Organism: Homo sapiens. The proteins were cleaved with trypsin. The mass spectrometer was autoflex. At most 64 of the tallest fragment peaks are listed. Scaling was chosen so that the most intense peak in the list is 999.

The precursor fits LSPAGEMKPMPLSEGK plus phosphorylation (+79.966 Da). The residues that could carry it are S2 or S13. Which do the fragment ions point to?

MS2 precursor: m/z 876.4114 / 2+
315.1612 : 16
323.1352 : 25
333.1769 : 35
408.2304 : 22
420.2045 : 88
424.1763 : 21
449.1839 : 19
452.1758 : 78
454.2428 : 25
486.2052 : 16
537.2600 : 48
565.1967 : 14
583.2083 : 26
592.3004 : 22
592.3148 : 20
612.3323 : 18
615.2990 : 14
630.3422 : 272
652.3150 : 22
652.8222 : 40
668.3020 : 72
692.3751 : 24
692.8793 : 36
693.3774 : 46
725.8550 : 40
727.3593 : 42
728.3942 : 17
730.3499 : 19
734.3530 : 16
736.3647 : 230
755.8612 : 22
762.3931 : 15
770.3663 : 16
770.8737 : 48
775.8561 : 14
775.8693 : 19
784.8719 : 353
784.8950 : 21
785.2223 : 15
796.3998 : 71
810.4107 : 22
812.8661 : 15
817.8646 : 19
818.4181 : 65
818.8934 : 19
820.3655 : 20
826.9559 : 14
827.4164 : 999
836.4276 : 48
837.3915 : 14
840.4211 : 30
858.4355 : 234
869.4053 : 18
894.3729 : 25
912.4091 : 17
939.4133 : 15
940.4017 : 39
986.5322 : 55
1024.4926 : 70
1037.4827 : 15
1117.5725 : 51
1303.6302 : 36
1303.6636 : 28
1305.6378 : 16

Assigned site S2: LS[Phospho]PAGEMKPMPLSEGK. Evidence: y6 at 630.3422, y14++ at 736.3647 and y8 at 858.4355. Fits S2. Does not fit S13.

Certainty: very strong
Labelled peaks:
- 315.1612: y3-H2O
- 333.1769: y3
- 420.2045: y4
- 449.1839: b4
- 454.2428: internal-KPMP
- 537.2600: b6-H3PO4
- 612.3323: y6-H2O
- 615.2990: y11-NH3++
- 630.3422: y6
- 652.3150: y12++
- 668.3020: b7-H3PO4
- 725.8550: b14-H3PO4++
- 727.3593: y14-H2O++
- 736.3647: y14++
- 770.8737: y15-H3PO4++
- 796.3998: b8-H3PO4
- 827.4164: p-H3PO4++
- 840.4211: y8-H2O
- 858.4355: y8
- 894.3729: b8
- 986.5322: y9
- 1024.4926: b10-H3PO4
- 1117.5725: y10
- 1303.6302: y12